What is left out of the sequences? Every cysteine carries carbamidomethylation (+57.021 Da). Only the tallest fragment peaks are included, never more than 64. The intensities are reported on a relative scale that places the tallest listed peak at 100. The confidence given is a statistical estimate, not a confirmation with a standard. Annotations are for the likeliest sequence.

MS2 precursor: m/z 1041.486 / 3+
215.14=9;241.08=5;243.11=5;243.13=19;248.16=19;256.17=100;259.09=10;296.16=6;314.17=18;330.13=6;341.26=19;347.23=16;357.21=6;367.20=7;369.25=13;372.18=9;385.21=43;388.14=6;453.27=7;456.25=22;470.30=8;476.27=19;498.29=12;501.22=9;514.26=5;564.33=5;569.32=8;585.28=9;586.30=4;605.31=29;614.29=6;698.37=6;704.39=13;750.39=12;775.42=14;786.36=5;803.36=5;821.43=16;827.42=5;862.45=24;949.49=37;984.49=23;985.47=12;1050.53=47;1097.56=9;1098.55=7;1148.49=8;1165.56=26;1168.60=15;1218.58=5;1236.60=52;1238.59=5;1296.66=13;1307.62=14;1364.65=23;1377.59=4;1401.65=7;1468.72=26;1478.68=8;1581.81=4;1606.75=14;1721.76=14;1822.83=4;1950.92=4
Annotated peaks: b(3) = 256.17 | y(12) = 1236.60 | y(10) = 1050.53 | internal AALE = 385.21 | y(9) = 949.49 | y(5) = 605.31 | y(11) = 1165.56 | y(8) = 862.45 | y(14) = 1364.65 | y(2) = 248.16 | a(4) = 341.26 | internal LE = 243.13 | y(4) = 476.27 | internal ALE = 314.17 | y(3) = 347.23 | y(17) = 1606.75 | y(7) = 775.42 | y(13) = 1307.62 | y(18) = 1721.76 | y(6) = 704.39 | b(4) = 369.25 | b(5) = 498.29 | internal EE = 259.09 | internal LE-CO = 215.14 | y(15) = 1478.68 | a(5) = 470.30 | b(6) = 569.32 | b(13) = 1401.65 | internal ALE-H2O = 296.16 | internal EEE = 388.14 | internal EAE = 330.13 | b(7) = 698.37 | internal EE-H2O = 241.08 | internal GAN = 243.11 | y(12)-H2O = 1218.58 | b(8) = 827.42 | y(19) = 1822.83 | y(27)++ = 1377.59 | y(20) = 1950.92
Suggested sequence: IAALEAEEETDKTN[+0.9840]GANGAADTSSAVEEVTK
How sure: 90%
Modifications: deamidation on N14
Explained intensity: 74%
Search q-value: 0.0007
Measured neutral mass: 3121.436 Da

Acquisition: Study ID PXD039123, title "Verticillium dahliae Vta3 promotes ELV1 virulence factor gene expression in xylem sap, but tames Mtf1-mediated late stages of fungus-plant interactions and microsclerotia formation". Sampled organism(s): Verticillium dahliae JR2. Experimental condition: strain: JR2; material: mycelium; medium: potato dextrose medium; time: 5 days growth; extract: GFP-Trap pull-down eluate. Cleaved with trypsin. The mass spectrometer used for acquisition was Q Exactive HF. The software merged each recognised isotope cluster into one peak at charge 1.